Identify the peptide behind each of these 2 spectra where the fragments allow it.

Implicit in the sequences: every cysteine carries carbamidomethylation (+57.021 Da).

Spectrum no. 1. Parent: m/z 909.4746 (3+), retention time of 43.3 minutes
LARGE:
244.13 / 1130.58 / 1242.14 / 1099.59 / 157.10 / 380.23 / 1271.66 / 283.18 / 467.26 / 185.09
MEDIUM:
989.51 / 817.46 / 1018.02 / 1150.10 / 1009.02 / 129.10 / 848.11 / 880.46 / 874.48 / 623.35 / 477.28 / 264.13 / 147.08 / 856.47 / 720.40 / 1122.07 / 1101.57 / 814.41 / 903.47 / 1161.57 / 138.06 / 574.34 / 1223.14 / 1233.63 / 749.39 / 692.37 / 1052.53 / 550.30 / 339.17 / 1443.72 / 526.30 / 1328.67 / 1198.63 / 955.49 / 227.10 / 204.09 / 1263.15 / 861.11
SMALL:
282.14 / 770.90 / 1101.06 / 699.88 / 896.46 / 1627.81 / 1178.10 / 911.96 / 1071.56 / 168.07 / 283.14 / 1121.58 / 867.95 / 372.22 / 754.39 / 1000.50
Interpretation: SPPGKPQGPPQQEGNKPQGPPPPGKPQ (confidence 0.99)
Taxon: Homo sapiens
Measured neutral mass: 2725.402 Da
Peaks accounted for: 147.08 [y1], 157.10 [a2], 185.09 [b2], 227.10 [y2-NH3], 244.13 [y2], 264.13 [b3-H2O], 282.14 [b3], 283.14 [internal PQG], 283.18 [internal PGK], 339.17 [b4], 372.22 [y3], 380.23 [internal PPGK], 467.26 [b5], 477.28 [internal PPGKP], 526.30 [y5], 550.30 [y11++], 574.34 [internal PPPPGK], 623.35 [y6], 692.37 [b7], 699.88 [y14++], 720.40 [y7], 749.39 [b8], 814.41 [b16++], 817.46 [y8], 848.11 [y25+++], 874.48 [y9], 880.46 [y26+++], 903.47 [precursor-H2O+++], 955.49 [b19++], 989.51 [y19++], 1009.02 [y20-H2O++], 1018.02 [y20++], 1052.53 [b21++], 1071.56 [b11], 1099.59 [y11], 1101.06 [b22++], 1101.57 [b22++ isotope], 1121.58 [y22-H2O++], 1122.07 [y22-NH3++], 1130.58 [y22++], 1178.10 [b24++], 1223.14 [y24++], 1233.63 [b25-NH3++], 1242.14 [b25++], 1263.15 [y25-NH3++], 1271.66 [y25++], 1328.67 [b13], 1627.81 [b16]

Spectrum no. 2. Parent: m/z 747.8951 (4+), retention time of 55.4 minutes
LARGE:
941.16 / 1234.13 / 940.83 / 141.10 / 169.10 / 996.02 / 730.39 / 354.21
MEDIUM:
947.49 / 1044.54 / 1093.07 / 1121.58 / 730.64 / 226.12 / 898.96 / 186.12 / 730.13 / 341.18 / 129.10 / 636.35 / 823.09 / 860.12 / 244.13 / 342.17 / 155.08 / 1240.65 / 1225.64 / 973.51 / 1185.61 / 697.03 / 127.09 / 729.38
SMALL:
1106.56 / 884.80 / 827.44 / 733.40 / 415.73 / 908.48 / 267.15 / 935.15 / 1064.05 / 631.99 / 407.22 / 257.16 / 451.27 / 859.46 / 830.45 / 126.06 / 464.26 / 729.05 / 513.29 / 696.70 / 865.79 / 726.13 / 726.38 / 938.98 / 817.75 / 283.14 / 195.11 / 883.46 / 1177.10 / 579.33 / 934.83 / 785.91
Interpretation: APPAGKPQGPPPPPQ[+0.9840]GGRPPRPAQGQQPPQ (confidence 0.75) or APPAGKPQGPPPPPQGGRPPRPAQGQ[+0.9840]QPPQ (confidence 0.05) or APPAGKPQGPPPPPQGGRPPRPAQ[+0.9840]GQQPPQ (confidence 0.05) or APPAGKPQGPPPPPQGGRPPRPAQGQQ[+0.9840]PPQ (confidence 0.05)
Taxon: Homo sapiens
Measured neutral mass: 2987.551 Da
Peaks accounted for (first sequence): 127.09 [internal GP-CO], 141.10 [a2], 155.08 [internal GP], 169.10 [b2], 186.12 [internal GK], 195.11 [internal PP], 226.12 [y2-H2O], 244.13 [y2], 257.16 [internal AGK], 283.14 [internal PQG], 341.18 [y3], 354.21 [internal KPQ], 451.27 [internal PPAGK], 579.33 [internal PAGKPQ], 631.99 [y18+++], 636.35 [b14-H2O++], 696.70 [y20+++], 697.03 [y20+++ isotope], 729.05 [y21+++], 729.38 [b16-H2O++], 730.13 [y29++++], 730.39 [b8-NH3], 785.91 [y15++], 823.09 [y24+++], 865.79 [y25+++], 883.46 [b27+++], 884.80 [y26+++], 898.96 [y17++], 908.48 [y27+++], 938.98 [y18-NH3++], 940.83 [y28+++], 941.16 [y28+++ isotope], 947.49 [y18++], 996.02 [y19++], 1044.54 [y20++], 1093.07 [y21++], 1106.56 [y10], 1121.58 [y22++], 1177.10 [y23-NH3++], 1185.61 [y23++], 1234.13 [y24++]

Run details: Sample species: Homo sapiens. Recorded for this sample: material: stimulated saliva; extract: LysC and trypsin digest; method: nano-LC C18 reversed phase, Q Exactive HF, top12 DDA HCD. Note that fragmentation was by HCD.